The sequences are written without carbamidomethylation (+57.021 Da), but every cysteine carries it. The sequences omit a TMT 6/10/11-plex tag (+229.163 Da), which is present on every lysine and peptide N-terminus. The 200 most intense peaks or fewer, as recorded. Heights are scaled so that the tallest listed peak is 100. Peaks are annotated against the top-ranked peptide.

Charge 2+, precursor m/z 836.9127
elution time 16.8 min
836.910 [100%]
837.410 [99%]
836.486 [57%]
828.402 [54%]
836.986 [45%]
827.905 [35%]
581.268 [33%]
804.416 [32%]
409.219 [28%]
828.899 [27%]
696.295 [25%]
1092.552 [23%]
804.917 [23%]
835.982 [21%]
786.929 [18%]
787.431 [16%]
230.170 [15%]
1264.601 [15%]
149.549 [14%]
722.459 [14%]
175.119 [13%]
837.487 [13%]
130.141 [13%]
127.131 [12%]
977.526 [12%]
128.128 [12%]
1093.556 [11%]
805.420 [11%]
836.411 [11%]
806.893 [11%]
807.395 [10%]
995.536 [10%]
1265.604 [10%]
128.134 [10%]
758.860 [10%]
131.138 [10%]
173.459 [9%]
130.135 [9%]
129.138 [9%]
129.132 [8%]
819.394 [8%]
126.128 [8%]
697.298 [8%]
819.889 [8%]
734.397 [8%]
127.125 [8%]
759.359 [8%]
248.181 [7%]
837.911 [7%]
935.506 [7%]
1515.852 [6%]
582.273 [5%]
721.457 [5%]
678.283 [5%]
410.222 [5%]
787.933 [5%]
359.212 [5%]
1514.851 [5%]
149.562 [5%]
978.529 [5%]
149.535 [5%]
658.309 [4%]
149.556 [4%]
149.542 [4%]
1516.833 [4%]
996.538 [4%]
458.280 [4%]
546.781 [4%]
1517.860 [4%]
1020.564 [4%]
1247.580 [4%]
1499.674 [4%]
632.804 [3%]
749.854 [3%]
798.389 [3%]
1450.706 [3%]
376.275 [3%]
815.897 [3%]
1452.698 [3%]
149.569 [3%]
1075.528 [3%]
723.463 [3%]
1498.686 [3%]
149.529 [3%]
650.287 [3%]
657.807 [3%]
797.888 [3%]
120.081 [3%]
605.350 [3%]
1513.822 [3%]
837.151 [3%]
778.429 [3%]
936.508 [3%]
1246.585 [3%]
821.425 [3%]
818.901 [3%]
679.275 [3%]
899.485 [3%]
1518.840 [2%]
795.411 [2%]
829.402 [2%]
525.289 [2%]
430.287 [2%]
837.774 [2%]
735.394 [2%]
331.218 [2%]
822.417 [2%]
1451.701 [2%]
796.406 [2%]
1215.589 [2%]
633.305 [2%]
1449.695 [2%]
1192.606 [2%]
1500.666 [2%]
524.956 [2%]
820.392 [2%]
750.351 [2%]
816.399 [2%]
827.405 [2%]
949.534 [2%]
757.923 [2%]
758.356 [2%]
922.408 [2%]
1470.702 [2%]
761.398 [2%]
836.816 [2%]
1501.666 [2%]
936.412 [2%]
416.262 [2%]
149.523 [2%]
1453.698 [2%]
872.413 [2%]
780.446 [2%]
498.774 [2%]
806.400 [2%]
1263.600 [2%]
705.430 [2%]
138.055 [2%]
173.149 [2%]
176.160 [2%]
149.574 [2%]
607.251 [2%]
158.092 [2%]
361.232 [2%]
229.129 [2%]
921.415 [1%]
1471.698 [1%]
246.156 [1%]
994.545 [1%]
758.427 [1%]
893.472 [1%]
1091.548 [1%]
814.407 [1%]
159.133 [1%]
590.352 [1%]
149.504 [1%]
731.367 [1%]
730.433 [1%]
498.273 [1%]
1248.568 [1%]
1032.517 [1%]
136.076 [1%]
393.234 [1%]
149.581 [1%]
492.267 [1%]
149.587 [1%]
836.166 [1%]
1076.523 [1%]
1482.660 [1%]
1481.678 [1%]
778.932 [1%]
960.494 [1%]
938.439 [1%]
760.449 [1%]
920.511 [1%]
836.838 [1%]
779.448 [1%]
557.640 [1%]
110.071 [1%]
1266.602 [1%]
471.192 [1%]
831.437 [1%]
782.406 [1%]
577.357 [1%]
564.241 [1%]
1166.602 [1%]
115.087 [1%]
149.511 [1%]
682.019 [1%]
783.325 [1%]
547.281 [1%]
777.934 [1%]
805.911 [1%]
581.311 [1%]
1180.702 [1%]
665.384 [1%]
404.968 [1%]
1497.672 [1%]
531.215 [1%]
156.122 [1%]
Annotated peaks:
  175.119 y1
  246.156 y2
  409.219 y3
  581.268 y5
  696.295 y6
  657.807 y11++
  359.212 b1
  458.280 b2
  605.350 b3
  734.397 b4
  821.425 b5
  977.526 b6
  1092.552 b7
  546.781 b7++
  1264.601 b9
  632.804 b9++
  749.854 b11++
  158.092 y1-NH3
  229.129 y2-NH3
  564.241 y5-NH3
  678.283 y6-H2O
  679.275 y6-NH3
  921.415 y8-H2O
  922.408 y8-NH3
  960.494 b6-NH3
  1075.528 b7-NH3
  1246.585 b9-H2O
  1247.580 b9-NH3
  1481.678 b11-NH3
  331.218 a1
  430.287 a2
  577.357 a3
  949.534 a6
  827.905 precursor-H2O++
  828.402 precursor-NH3++
  836.910 precursor++
  120.081 immonium F
  136.076 immonium Y
  230.170 tag ion
  126.128 reporter
  127.125 reporter
  127.131 reporter
  128.128 reporter
  128.134 reporter
  129.132 reporter
  129.138 reporter
  130.135 reporter
  130.141 reporter
  131.138 reporter
  410.222 y3 iso1
  547.281 b7++ iso1
  582.273 y5 iso1
  633.305 b9++ iso1
  658.309 y11++ iso1
  697.298 y6 iso1
  735.394 b4 iso1
  750.351 b11++ iso1
  828.899 precursor-NH3++ iso1
  829.402 precursor-NH3++ iso2
  837.410 precursor++ iso1
  837.911 precursor++ iso2
  978.529 b6 iso1
  1076.523 b7-NH3 iso1
  1093.556 b7 iso1
  1265.604 b9 iso1
  1266.602 b9 iso2
ID: EVFESRN(+0.98)GDYAR, probability 99%
Molecular formula: C69[13C]4H110N19[15N]O25 | Share of listed intensity explained: 55% | Protein match: A-kinase anchor protein 3 (AKAP3, O75969) | Precursor neutral mass: 1671.811 Da | Residues the ladder does not order: G8-D9

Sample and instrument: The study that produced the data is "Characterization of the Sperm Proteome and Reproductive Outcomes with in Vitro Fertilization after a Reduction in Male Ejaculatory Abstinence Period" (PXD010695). Taxonomy: Homo sapiens. Recorded for this sample: material: sperm from semen; clinical group: normal. The protein sample was treated with trypsin for digestion. Acquisition: HCD on Orbitrap Fusion.